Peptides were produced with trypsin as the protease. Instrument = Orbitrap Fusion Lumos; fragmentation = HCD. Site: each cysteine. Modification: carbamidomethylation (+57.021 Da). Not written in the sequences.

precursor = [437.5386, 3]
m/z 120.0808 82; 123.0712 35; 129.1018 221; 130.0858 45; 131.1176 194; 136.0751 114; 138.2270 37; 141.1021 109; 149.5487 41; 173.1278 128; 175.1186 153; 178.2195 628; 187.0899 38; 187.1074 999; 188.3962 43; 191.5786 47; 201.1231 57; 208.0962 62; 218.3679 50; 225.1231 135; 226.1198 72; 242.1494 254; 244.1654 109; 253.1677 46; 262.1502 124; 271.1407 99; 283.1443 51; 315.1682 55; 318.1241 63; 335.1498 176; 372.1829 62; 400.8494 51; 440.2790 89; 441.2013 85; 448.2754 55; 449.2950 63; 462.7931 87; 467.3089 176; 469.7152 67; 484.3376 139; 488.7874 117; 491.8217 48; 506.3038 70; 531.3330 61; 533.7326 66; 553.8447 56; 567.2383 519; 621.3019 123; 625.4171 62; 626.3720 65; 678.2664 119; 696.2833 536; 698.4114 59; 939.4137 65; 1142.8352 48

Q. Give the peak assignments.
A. y1 +R = 175.12, y2 +C = 335.15, y4 +MT = 567.24, y5 +E = 696.28, y6(2+) +K[GG] = 469.72, b2 +LQ = 242.15, y2-17 = 318.12, y5-18 = 678.27, b2-17 = 225.12

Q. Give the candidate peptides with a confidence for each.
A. LQMK[GG]EMTCR
How sure: high, 99%

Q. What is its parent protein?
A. Proteasome subunit alpha type-3 (PSMA3, P25788), residues 180 to 188.

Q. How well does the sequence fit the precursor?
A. The theoretical value, m/z 437.5386, yields a relative error of -0.1 ppm.

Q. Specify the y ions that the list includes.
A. y1, y2, y4, y5 and y6.